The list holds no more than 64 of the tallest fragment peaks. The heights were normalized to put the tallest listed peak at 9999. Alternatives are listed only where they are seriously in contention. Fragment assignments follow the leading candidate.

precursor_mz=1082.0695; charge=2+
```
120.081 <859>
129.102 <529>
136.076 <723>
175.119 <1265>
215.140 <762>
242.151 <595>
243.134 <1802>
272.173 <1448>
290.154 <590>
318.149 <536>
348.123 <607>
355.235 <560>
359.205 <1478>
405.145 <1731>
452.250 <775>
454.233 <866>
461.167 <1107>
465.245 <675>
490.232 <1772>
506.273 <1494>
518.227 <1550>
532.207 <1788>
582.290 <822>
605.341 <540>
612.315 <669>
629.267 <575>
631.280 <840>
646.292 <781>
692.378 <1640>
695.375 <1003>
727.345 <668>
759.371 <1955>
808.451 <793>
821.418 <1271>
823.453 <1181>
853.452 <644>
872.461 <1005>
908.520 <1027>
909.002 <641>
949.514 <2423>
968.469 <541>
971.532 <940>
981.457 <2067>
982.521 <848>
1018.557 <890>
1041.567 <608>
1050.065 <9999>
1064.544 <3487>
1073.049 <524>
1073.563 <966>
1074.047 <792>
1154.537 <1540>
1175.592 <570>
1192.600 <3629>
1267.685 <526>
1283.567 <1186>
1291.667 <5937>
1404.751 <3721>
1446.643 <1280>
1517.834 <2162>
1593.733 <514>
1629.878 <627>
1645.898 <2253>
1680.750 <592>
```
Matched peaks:
ion	m/z
y1 +R	175.119
y2 +P	272.173
y3 +S	359.205
y4 +F	506.273
y5 +V	605.341
y6 +S	692.378
y7 +E	821.418
y8 +K	949.514
y9 +D	1064.544
y10 +Q	1192.600
y11 +V	1291.667
y12 +I	1404.751
y13 +L	1517.834
y14 +Q	1645.898
y14++	823.453
b3 +AEM(+15.99)	348.123
b4 +G	405.145
b5 +I	518.227
b6 +Q	646.292
b7 +L	759.371
b8 +I	872.461
b9 +V	971.532
b5-CH4SO	454.233
b6-CH4SO	582.290
b6-NH3	629.267
b7-CH4SO	695.375
a5	490.232
prec-CH4SO++	1050.065
prec-H2O++	1073.049
prec-NH3++	1073.563
internal IQ	242.151
internal M(+15.99)GI	318.149
internal IQL	355.235
immonium F	120.081
Proposed peptides:
- AEM(+15.99)GIQLIVQDKESVFSPR [0.99]
Modified residues: oxidation on M3
Chemical formula: C94H155N25O31S
Calculated monoisotopic mass: 2162.1042 Da
Error: +9.4 ppm
Bonds covered: 16 of 18
From protein: Lysosome-associated membrane glycoprotein 3 (LAMP3, Q9UQV4)
Residues: 240-258
Measured neutral mass: 2162.124 Da

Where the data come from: Sample origin: Homo sapiens. Digest: trypsin. Method used for fragmentation: HCD.